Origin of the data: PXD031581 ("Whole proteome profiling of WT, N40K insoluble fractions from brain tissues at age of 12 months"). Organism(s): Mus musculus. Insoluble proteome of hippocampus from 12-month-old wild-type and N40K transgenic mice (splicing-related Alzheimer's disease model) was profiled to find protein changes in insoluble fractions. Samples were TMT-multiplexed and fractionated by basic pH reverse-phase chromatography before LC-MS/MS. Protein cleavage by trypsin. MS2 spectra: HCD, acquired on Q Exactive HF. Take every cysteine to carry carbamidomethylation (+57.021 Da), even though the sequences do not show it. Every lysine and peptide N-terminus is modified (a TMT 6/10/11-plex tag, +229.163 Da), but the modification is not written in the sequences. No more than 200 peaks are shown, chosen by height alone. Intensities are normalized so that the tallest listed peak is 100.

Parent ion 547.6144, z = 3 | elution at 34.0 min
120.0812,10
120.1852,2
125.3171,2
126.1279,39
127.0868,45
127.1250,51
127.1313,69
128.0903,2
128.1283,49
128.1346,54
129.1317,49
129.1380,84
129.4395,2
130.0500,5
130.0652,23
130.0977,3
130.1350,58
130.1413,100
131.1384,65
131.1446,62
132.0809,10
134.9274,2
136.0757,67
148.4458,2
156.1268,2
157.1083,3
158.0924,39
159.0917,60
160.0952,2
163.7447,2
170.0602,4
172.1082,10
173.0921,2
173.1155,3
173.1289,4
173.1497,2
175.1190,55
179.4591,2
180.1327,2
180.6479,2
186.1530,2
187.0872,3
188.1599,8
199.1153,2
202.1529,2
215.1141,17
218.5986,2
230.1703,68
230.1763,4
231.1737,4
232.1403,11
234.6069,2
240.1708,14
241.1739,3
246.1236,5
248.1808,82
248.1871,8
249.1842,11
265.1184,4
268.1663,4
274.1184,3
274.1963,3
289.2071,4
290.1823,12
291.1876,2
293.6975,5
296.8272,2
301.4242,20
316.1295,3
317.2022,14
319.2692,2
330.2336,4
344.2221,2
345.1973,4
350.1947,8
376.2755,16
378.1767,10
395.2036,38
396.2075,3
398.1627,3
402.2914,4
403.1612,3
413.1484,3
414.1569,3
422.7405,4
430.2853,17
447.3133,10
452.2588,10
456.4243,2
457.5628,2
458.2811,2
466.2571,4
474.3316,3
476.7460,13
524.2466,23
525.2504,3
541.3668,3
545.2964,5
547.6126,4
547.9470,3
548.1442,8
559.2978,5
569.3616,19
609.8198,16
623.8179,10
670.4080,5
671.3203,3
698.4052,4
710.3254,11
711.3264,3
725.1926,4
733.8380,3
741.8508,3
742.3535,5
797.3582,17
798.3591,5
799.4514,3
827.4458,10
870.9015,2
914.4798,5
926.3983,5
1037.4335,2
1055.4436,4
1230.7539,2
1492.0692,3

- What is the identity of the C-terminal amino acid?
  Residue: arginine (R).

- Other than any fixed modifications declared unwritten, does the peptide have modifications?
  No, none.

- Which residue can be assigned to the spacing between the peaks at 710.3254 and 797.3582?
  Difference 87.0328, in line with serine (S) (residue mass 87.0320).

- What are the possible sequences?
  {"SLREESWEYGR": 0.99}

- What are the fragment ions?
  175.12  y1
232.14  y2
395.20  y3
524.25  y4
710.33  y5
797.36  y6
926.40  y7
1055.44  y8
317.20  b1
430.29  b2
293.70  b3^2
422.74  b5^2
466.26  b6^2
559.30  b7^2
623.82  b8^2
157.11  y1-18
158.09  y1-17
215.11  y2-17
378.18  y3-17
1037.43  y8-18
569.36  b3-17
698.41  b4-17
827.45  b5-17
914.48  b6-17
289.21  a1
402.29  a2
547.61  precursor^3
246.12  SW-28 internal
274.12  SW internal
316.13  WE internal
403.16  ESW internal
136.08  immonium Y
159.09  immonium W
230.17  cleaved tag
126.13  reporter ion
127.13  reporter ion
127.13  reporter ion
128.13  reporter ion
128.13  reporter ion
129.13  reporter ion
129.14  reporter ion
130.14  reporter ion
130.14  reporter ion
131.14  reporter ion
131.14  reporter ion
160.10  immonium W isotope
231.17  cleaved tag isotope
396.21  y3 isotope
525.25  y4 isotope
547.95  precursor^3 isotope
711.33  y5 isotope
798.36  y6 isotope

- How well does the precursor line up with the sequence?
  A theoretical m/z of 547.6125 puts the error at +3.4 ppm.

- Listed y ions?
  y1, y2, y3, y4, y5, y6, y7 and y8.